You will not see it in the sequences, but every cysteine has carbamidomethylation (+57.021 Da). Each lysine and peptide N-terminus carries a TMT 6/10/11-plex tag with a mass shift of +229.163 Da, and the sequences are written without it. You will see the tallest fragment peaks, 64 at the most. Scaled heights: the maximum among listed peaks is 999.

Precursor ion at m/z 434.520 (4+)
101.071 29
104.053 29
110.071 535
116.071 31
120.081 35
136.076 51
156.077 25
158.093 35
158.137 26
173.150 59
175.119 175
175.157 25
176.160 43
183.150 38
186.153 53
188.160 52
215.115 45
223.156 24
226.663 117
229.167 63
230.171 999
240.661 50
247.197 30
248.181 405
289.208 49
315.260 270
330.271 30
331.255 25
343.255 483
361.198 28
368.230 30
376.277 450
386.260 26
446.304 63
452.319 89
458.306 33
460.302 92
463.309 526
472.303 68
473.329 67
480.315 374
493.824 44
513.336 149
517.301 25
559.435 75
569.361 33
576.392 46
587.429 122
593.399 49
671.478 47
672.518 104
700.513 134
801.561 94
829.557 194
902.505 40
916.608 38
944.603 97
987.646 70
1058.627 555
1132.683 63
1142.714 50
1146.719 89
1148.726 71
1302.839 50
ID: KLENDTISK
Match confidence: 99%
Modifications: only the fixed ones
Calculated mass: 1734.0496 Da
Explained intensity: 43%
Cleavages seen: 8 of 8
Neutral mass: 1734.051 Da
Order not fixed by the main ion series: none
Interpreted peaks:
tag ion: 230.17
b5: 1058.63
y2: 463.31
y1: 376.28
b3: 829.56
b2: 700.51
b1: 587.43
a2: 672.52
a3: 801.56
a1: 559.44
b4^2: 472.30
y3: 576.39
y2-H2O^2: 223.16

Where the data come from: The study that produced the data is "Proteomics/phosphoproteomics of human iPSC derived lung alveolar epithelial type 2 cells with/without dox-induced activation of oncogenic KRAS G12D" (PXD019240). The sample was sourced from Homo sapiens. Sample conditions: strain: iPSC line with NKX2-1 GFP and SFTPC tdTomato reporters; material: iPSC-derived alveolar epithelial type 2 cells; genotype: doxycycline-inducible KRAS G12D in AAVS1; extract: whole proteome; tmt mix: doxycycline vs vehicle. Peptides were produced with trypsin as the protease. Instrument for these spectra: Q Exactive HF-X. Processing: isotope clusters collapsed and converted to charge 1; other peaks left as measured.